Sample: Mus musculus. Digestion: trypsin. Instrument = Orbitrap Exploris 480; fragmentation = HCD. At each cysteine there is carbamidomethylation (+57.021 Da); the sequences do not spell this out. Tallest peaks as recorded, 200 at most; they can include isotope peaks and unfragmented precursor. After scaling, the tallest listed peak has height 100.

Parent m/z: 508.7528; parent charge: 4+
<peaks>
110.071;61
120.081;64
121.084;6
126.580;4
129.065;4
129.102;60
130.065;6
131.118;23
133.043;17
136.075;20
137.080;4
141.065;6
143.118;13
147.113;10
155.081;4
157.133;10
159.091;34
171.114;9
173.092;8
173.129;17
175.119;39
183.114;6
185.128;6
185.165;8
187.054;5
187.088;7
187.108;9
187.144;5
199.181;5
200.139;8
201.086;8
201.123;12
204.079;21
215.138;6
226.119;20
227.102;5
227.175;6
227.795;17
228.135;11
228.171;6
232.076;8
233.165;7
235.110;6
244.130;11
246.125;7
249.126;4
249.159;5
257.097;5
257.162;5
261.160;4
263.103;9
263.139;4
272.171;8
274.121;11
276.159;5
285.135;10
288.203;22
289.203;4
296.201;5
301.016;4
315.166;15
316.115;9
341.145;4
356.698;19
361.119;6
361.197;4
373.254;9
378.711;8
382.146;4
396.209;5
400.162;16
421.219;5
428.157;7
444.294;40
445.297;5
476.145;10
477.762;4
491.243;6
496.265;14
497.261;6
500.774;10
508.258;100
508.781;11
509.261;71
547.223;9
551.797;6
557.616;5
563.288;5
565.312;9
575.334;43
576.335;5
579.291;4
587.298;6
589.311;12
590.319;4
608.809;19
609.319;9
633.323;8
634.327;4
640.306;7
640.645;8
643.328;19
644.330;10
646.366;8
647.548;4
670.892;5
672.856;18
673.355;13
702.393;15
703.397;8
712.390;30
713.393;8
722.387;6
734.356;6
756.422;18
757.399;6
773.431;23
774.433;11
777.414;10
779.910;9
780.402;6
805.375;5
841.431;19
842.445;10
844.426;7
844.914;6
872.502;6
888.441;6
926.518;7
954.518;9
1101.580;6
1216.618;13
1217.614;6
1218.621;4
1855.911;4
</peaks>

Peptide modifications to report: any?
The answer is no.

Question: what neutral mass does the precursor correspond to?
Neutral mass = 4 × (m/z − 1.00728) = 2030.982 Da.

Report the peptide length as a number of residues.
Residues: 17.

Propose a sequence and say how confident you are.
LCAEDVKDFLEHMAVVR
Conf.: 99%

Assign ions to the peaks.
110.07 = immonium H, 120.08 = immonium F, 121.08 = immonium F isotope, 133.04 = immonium C(cam), 175.12 = y1, 246.13 = a2, 257.16 = y2-NH3, 274.12 = b2, 316.12 = int(AED), 356.70 = y6 2+, 361.12 = int(CAE), 373.25 = y3, 421.22 = y7 2+, 444.29 = y4, 445.30 = y4 isotope, 476.15 = int(CAED), 477.76 = y8 2+, 563.29 = y14 3+, 575.33 = y5, 576.34 = y5 isotope, 608.81 = y10 2+, 640.31 = y16 3+, 640.65 = y16 3+ isotope, 672.86 = y11 2+, 673.36 = y11 2+ isotope, 712.39 = y6, 713.39 = y6 isotope, 722.39 = y12 2+, 779.91 = y13 2+, 841.43 = y7, 844.43 = y14 2+, 954.52 = y8, 1101.58 = y9, 1216.62 = y10, 1217.61 = y10 isotope, 1218.62 = y10 2nd isotope
Likely interfering peptide: FHDFLGDSWGILFSHPR/4 at m/z 508.50, with 272.17 = y2, 285.14 = b2, 400.16 = b3, 496.27 = y4, 643.33 = y5, 926.52 = y8